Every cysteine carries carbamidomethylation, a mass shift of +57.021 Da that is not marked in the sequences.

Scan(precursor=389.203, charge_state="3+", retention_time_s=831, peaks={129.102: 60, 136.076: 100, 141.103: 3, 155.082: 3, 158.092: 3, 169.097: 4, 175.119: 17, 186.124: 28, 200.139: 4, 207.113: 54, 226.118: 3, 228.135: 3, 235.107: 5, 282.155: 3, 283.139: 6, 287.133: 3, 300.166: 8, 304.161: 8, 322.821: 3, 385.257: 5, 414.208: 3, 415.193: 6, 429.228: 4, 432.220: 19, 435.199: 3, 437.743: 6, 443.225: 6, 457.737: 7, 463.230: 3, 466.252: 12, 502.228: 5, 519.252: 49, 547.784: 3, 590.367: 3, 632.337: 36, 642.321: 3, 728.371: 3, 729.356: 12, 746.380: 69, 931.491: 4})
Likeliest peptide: AYGKNLSQER
Match probability: 99%
Also possible: none
PTMs: none
Precursor neutral mass: 1164.587 Da
Order not fixed by the main ion series: none
Marked peaks: 136.08 = Imm-Y, 158.09 = y(1)-17, 175.12 = y(1), 186.12 = internal GK, 200.14 = internal NL-28, 207.11 = a(2), 228.14 = internal NL, 235.11 = b(2), 287.13 = y(2)-17, 300.17 = internal GKN, 304.16 = y(2), 414.21 = y(3)-18, 415.19 = y(3)-17, 429.23 = y(7)-17^2+, 432.22 = y(3), 437.74 = y(7)^2+, 443.23 = internal NLSQ, 457.74 = y(8)-17^2+, 463.23 = internal YGKN, 466.25 = y(8)^2+, 502.23 = y(4)-17, 519.25 = y(4), 547.78 = y(9)^2+, 632.34 = y(5), 728.37 = y(6)-18, 729.36 = y(6)-17, 746.38 = y(6), 931.49 = y(8)

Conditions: Experimental condition: run type: standard. Ion dissociation was performed by HCD. Source: synthetic peptides.